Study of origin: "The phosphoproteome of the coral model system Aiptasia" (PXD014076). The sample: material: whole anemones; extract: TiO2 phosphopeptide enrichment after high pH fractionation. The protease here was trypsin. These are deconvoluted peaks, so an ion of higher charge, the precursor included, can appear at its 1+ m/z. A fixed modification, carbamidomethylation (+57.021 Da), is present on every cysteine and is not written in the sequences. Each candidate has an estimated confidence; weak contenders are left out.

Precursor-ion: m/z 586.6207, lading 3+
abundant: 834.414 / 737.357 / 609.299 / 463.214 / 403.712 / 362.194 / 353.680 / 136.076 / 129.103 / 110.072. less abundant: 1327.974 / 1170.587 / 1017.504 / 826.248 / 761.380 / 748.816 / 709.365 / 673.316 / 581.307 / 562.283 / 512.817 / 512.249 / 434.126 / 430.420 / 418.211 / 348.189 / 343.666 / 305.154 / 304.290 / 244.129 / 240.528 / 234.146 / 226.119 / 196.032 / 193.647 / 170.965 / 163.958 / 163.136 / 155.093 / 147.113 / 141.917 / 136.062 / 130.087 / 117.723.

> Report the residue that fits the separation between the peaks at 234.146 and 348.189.
It works out to 114.043, which fits asparagine (N) (residue mass 114.043).

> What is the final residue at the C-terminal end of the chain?
Lysine, i.e. K.

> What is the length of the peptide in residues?
15 amino acid residues.

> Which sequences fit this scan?
PPREEPQYAQVDNSK 0.99

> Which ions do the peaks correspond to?
b5 609.299, immonium Y 136.076, b7 834.414, y4 463.214, y1-H2O 129.103, internal PREEPQ 737.357, b6(2+) 353.680, y7 761.380, internal PQ 226.119, y5 562.283, y3 348.189, y2 234.146, internal PREE 512.249, b5(2+) 305.154, a5 581.307, y6-NH3 673.316, y1-NH3 130.087, y1 147.113

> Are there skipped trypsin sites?
Yes, 1; the enzyme did not cut after R3.